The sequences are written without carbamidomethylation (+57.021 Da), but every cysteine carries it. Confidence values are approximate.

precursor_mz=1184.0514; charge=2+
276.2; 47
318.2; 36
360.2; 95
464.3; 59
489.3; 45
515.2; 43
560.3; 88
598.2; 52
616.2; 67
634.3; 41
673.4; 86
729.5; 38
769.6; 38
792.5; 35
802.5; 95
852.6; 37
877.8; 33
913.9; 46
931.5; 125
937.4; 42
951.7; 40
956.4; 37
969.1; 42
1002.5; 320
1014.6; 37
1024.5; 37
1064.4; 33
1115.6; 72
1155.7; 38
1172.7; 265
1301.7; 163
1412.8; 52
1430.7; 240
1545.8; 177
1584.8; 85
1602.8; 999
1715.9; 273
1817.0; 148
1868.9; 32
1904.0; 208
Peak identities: 360.2 (y3), 489.3 (y4), 560.3 (y5), 673.4 (y6), 802.5 (y7), 931.5 (y8), 1002.5 (y9), 1115.6 (y10), 1172.7 (y11), 1301.7 (y12), 1430.7 (y13), 1545.8 (y14), 1602.8 (y15), 1715.9 (y16), 1817.0 (y17), 1904.0 (y18), 464.3 (b4), 937.4 (b9), 1155.7 (y11-17), 1412.8 (y13-18), 1584.8 (y15-18), 318.2 (b3-18), 634.3 (b6-18)
Candidate peptides:
#1 TSFQSTIGDEEGIAEELAEGQR - firm, 99%
Mods: none; Formula: C98H155N27O41; Calculated mass: 2366.0874 Da; Error: +0.4 ppm; Matched intensity: 84%; Backbone bonds with an ion: 16 of 21; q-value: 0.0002; Order taken from the database: T1-Q4, G20-R22

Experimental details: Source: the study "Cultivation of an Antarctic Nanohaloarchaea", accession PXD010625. Proteins were proteolysed with trypsin. MS instrument: Orbitrap Fusion Lumos. Fragment tolerance: 0.5 m/z.